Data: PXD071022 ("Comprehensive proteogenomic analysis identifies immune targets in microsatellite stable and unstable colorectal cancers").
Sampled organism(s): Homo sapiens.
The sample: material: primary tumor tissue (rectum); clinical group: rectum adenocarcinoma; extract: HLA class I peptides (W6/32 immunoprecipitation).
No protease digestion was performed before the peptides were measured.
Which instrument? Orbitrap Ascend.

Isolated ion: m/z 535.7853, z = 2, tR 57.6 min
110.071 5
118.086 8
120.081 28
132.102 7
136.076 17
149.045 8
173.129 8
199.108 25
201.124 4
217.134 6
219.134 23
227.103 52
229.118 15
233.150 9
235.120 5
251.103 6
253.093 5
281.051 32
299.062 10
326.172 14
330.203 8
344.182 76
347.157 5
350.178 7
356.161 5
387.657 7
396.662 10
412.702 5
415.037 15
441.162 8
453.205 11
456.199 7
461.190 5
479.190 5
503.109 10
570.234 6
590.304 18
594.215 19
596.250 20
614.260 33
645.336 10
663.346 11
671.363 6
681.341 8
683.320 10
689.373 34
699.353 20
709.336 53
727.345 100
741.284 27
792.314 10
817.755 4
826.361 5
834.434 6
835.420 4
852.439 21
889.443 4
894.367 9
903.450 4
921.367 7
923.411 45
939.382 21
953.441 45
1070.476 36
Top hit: HPVQQVYSL - highly likely
Modified residues: none
Formula: C49H75N13O14
Calculated monoisotopic mass: 1069.5556 Da
Mass error: +0.4 ppm
Cleavages seen: 5 of 8
Source protein: Histone demethylase UTY (UTY, O14607)
Location: 410-418
Measured neutral mass: 1069.556 Da
Fragment assignments:
132.102 → y_1
219.134 → y_2
235.120 → b_2
590.304 → b_5
689.373 → b_6
852.439 → b_7
201.124 → y_2-H2O
671.363 → b_6-H2O
834.434 → b_7-H2O
110.071 → Imm-H
136.076 → Imm-Y